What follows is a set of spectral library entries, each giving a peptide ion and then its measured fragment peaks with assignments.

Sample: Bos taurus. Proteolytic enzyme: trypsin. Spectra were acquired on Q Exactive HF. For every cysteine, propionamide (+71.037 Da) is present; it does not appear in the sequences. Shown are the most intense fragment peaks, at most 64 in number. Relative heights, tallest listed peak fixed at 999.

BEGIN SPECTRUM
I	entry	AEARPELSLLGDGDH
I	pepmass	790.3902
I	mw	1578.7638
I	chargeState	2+
mass/charge I           Annotation
-----------------------------------
109.942     24
110.072     321         H immonium
113.974     24
117.428     25
120.081     31
129.102     38
156.077     999         y1
156.092     41
175.118     36
193.444     24
197.588     31
201.087     47          b2
204.131     27
212.963     66
212.984     36
249.098     26
253.092     40          y2-H2O
271.103     124         y2
303.572     41
309.439     24
310.114     47          y3-H2O
328.126     374         y3
384.187     102
408.120     28
428.225     127         b4
443.153     119         y4
482.160     44          y5-H2O
497.268     95
500.174     359         y5
613.257     146         y6
644.331     35
654.318     56          b6
681.341     88          y13-H2O++
690.350     504         y13++
726.336     79          y7
737.901     31
750.381     37          b7-NH3
758.886     29
759.386     60
767.401     151         b7
767.885     30
772.386     73
772.858     29
779.427     28
781.384     376         p-H2O++
813.368     69          y8
854.430     72          b8
939.523     52          a9
967.520     178         b9
1052.608    138         a10
1080.607    270         b10
1081.595    84
1137.611    70          b11
1152.532    84
1153.554    34
1224.625    35
1252.653    316         b12
1309.661    92          b13
1424.698    506         b14
END SPECTRUM
Confidence in the match: 99%

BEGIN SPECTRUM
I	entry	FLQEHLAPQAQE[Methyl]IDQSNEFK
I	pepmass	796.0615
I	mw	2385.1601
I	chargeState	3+
mass/charge I           Annotation
-----------------------------------
198.124     50          int PQ-CO
200.103     113         int QA
212.979     40
226.118     271         int PQ
229.155     34
233.165     162         a2
244.092     51          int DQ
261.159     62          b2
294.181     143         y2
297.155     135         int APQ
314.183     78
315.129     37
343.162     34          int AQE[Methyl]
389.218     30          b3
405.212     44          y3-H2O
408.187     38
423.221     34          y3
425.213     163         int PQAQ
476.237     36
477.260     45
532.778     139         b9++
537.267     79          y4
553.264     33          y9-H2O++
562.264     37          y9++
568.295     157         b10++
574.205     58
576.810     30
579.285     70
617.290     45          y10-H2O++
623.813     36          b11-NH3++
624.299     192         y5
627.322     37          a5
632.327     101         b11++
655.319     104         b5
692.371     38
703.857     127         b12++
726.355     38
734.343     46          y6-H2O
735.331     125         y6-NH3
740.408     60          a6
752.357     216         y6
765.856     49          y13-NH3++
768.402     230         b6
774.369     94          y13++
804.396     36
811.450     64          a7
821.427     40          b7-H2O
839.439     999         b7
849.365     33          y7-H2O
850.361     51          y7-NH3
867.383     599         y7
916.511     155
980.467     474         y8
1064.551    138         b9
1084.599    33
1091.508    30
1123.525    354         y9
1135.590    152         b10
1234.560    116         y10-NH3
1251.589    87          y10
1263.644    127         b11
1287.588    30
1322.622    121         y11
1406.691    47
END SPECTRUM
Confidence in the match: 90%

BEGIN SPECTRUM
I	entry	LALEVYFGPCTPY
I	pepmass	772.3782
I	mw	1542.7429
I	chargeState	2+
mass/charge I           Annotation
-----------------------------------
110.072     29
115.086     29
120.081     108         F immonium
129.102     40
136.076     101         Y immonium
147.112     31
155.082     57
157.133     33          a2
167.082     33
169.134     52
171.113     28
175.119     149
183.150     47
185.128     126         b2
197.128     43
199.181     36
201.124     60
211.146     32
212.968     73
213.087     35
215.139     28
229.120     52
233.129     29
235.107     144
243.133     94
263.103     536
268.129     55
272.172     34
279.134     999         y2
290.147     36
298.177     41
298.213     47          b3
307.140     54
314.171     64          int ALE
325.150     98
329.128     41          int GPC
342.201     64          int LEV
373.154     37          int PCT
376.186     303
380.181     48          y3
413.239     69          int ALEV
427.256     67          b4
429.164     36
430.169     80
506.238     31
526.214     86
526.322     52          b5
528.240     111
576.302     36
585.266     40
708.302     31          y6
723.367     28
723.850     82
780.390     28
849.457     41
859.359     45
1016.522    69
1017.537    150
1018.533    184
1055.478    605
1133.625    90
1134.644    36
1168.566    30
1349.648    30
END SPECTRUM
Confidence in the match: 99%

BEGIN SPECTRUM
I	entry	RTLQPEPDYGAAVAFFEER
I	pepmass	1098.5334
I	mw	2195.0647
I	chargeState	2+
mass/charge I           Annotation
-----------------------------------
151.588     70
175.118     99          y1
188.058     76
195.165     71
199.108     230         int PE-CO
213.085     106         int PD
219.536     64
227.102     393         int PE
253.499     72
303.557     104
304.159     139         y2
343.238     662         a3
371.230     309
376.151     119         int PDY
388.257     294
439.182     114         int PEPD
499.288     310         b4
574.239     97
575.244     104         int PDYGAA
580.274     152         y4
602.247     93
674.310     101
701.062     79
727.335     173         y5
730.302     78
736.343     390         y13++
798.375     509         y6
801.335     108
849.399     164         y15++
897.446     127         y7
968.472     210         y8
969.488     100
1096.526    429         y10
1259.595    362         y11
1374.619    79          y12
1471.682    999         y13
1697.769    479         y15
END SPECTRUM
Confidence in the match: 99%

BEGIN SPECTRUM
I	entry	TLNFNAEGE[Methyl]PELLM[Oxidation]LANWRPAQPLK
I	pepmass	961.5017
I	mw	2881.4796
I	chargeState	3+
mass/charge I           Annotation
-----------------------------------
201.124     93
215.139     508         b2
216.673     78
226.118     78          int QP
227.103     125         int PE
228.133     110         int LN
229.118     112
234.123     210         int NF-CO
240.136     77
262.118     307         int NF
299.121     81
303.577     98
314.117     85
329.182     446         b3
357.252     361         y3
375.201     103         int LNF
376.161     125         int NFN
431.230     84
573.268     191         b5-NH3
653.394     284         y6
720.366     100
756.320     84
772.370     124         b7-H2O
809.487     92          y7
898.498     999         y15++
915.020     428         y16-CH4SO++
922.454     86
929.472     80
947.022     839         y16++
995.576     158         y8
1015.053    152
1015.558    278
1018.548    122         y17++
1043.513    98
1047.061    326         y18++
1047.553    615
1080.089    143
1109.605    169         y9
1111.590    415         y19++
1112.078    434
1113.096    144
1115.096    194         y20-CH4SO++
1147.096    264         y20++
1172.630    188
1180.649    175         y10
1204.125    212         y21++
1271.648    93
1277.639    156         y22++
1278.164    169
1293.719    192         y11
1335.171    108
1376.770    111         y12-CH4SO
1396.672    116
1440.765    223         y12
1441.740    130         p++
END SPECTRUM
Confidence in the match: 90%